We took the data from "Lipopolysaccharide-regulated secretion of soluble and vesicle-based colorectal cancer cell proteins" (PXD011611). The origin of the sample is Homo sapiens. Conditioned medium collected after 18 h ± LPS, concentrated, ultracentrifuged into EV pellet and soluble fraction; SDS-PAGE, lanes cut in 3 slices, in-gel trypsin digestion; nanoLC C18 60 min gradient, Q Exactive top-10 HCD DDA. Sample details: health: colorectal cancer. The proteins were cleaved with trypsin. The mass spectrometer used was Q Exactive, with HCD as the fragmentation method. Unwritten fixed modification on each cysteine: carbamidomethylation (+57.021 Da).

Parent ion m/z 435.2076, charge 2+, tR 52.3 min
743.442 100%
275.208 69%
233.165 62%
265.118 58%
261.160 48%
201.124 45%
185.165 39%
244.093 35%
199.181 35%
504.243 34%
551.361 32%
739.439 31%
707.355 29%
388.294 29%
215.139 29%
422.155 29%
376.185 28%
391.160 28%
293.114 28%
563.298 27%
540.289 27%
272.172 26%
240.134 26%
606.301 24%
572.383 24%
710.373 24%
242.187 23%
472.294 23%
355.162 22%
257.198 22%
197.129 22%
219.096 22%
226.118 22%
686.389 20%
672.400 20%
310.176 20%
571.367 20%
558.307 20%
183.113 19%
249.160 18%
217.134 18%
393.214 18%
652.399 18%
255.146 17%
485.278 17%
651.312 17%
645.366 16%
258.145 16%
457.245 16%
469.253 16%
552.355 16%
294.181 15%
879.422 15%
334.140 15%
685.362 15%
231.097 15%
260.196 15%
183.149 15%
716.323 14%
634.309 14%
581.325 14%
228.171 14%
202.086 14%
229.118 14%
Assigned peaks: y(2) +AE (219.096) | b(2) +FL (261.160) | b(3) +D (376.185) | b(4) +Q (504.243) | b(5) +F (651.312) | a(2) (233.165)
Leading candidate: FLDQFAE
Reliability: highly likely, 90%
PTMs: none; Intensity explained: 13%; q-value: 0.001; Protein's organism: Homo sapiens; Measured neutral mass: 868.401 Da